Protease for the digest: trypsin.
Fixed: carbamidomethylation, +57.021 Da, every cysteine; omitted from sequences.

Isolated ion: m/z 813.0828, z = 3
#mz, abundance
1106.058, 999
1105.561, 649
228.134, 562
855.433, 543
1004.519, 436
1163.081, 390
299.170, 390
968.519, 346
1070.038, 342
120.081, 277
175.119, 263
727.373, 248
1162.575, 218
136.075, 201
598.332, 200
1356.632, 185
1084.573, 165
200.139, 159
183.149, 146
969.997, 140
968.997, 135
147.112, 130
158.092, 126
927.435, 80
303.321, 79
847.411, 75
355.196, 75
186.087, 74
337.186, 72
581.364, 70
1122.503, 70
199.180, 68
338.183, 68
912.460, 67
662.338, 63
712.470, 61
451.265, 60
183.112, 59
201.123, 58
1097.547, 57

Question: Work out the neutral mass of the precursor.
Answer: Subtract 1.00728 from the m/z and multiply the result by 3: 2436.227 Da.

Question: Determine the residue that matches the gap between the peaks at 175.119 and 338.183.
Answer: Between the peaks lies a gap of 163.064, matching tyrosine (Y), for which the residue mass is 163.063.

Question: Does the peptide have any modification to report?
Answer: No.

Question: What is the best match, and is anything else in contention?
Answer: INAMAIRPDMENLLQEFLYR (confidence 0.99)

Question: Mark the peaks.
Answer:
120.08  immonium F
136.08  immonium Y
158.09  y1-NH3
175.12  y1
186.09  int. NA
200.14  a2
228.13  b2
299.17  b3
338.18  y2
451.27  y3
598.33  y4
727.37  y5
855.43  y6
912.46  y14 2+
968.52  y7
969.00  y15 2+
1004.52  y16 2+
1070.04  y17 2+
1105.56  y18 2+
1106.06  y18 2+ isotope
1162.58  y19 2+
1163.08  y19 2+ isotope
1356.63  b12

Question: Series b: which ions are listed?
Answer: b2, b3 and b12.

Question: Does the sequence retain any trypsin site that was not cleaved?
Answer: Zero missed sites.

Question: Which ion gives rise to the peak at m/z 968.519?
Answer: The ion y7 gives the peak at m/z 968.519; it corresponds to the last 7 residues (LQEFLYR), charge 1+.